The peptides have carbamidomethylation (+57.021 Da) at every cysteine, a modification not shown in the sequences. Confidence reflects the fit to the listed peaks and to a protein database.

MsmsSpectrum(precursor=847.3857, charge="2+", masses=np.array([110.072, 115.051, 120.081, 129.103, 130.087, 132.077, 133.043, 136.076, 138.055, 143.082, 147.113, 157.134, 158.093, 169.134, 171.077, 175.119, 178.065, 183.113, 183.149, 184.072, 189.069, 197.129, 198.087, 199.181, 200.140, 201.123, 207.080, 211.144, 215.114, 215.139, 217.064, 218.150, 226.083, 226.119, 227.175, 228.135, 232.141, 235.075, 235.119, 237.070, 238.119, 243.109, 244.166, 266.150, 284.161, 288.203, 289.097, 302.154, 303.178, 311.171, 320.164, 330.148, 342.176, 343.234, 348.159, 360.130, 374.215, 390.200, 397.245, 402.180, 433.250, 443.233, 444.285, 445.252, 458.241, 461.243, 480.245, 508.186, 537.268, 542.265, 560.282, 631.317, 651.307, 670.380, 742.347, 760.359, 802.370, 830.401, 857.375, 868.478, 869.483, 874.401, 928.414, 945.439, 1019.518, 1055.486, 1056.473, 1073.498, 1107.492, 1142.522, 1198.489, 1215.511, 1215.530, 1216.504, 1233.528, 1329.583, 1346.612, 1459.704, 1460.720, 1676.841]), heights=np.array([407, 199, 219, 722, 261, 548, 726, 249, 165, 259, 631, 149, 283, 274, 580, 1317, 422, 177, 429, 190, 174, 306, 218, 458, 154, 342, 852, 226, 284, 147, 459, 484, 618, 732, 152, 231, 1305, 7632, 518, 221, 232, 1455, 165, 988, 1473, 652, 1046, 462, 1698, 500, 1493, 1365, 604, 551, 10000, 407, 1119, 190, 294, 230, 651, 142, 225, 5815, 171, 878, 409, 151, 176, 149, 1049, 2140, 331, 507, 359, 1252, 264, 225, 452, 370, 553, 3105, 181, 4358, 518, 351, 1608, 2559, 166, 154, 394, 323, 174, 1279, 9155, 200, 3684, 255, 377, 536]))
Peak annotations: {"b3": 348.159, "y12": 1233.528, "b2": 235.075, "y5": 445.252, "y10": 945.439, "y13": 1346.612, "y9": 874.401, "y11": 1073.498, "y7": 631.317, "y3": 303.178, "y11-NH3": 1056.473, "a3": 320.164, "b3-CH4SO": 284.161, "b3-H2O": 330.148, "y1": 175.119, "y2": 232.141, "y12-NH3": 1216.504, "y8": 760.359, "y4": 374.215, "y6": 560.282, "internal CQ": 289.097, "b4": 461.243, "a2": 207.080, "Imm-C(cam)": 133.043, "a4": 433.250, "b2-CH4SO": 171.077, "b2-H2O": 217.064, "internal LI-CO": 199.181, "y9-NH3": 857.375, "y14 isotope": 1460.720, "y8-H2O": 742.347, "y11-H2O": 1055.486, "internal SL": 201.123, "y12-H2O": 1215.511, "b4-CH4SO": 397.245, "y2-NH3": 215.114, "y1-NH3": 158.093, "internal AA": 143.082, "y14": 1459.704, "internal ICQ": 402.180, "y13-NH3": 1329.583, "y10-NH3": 928.414, "internal SL-H2O": 183.113, "internal LI": 227.175, "y6-H2O": 542.265, "b4-H2O": 443.233}
Call: M[Oxidation]SLICQANEADAAAGR (firm)
Matched intensity: 78%
Backbone bonds with an ion: 14 of 15
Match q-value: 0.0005
Stretches of unproven order: M1-S2

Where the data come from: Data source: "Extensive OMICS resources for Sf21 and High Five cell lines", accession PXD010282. The study covers Spodoptera frugiperda and Trichoplusia ni. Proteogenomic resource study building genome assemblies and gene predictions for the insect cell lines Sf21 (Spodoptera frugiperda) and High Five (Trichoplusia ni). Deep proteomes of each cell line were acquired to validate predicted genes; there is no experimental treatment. The peptides result from digestion with trypsin. Where isotope peaks gave a fragment's charge, it was converted to its singly charged m/z.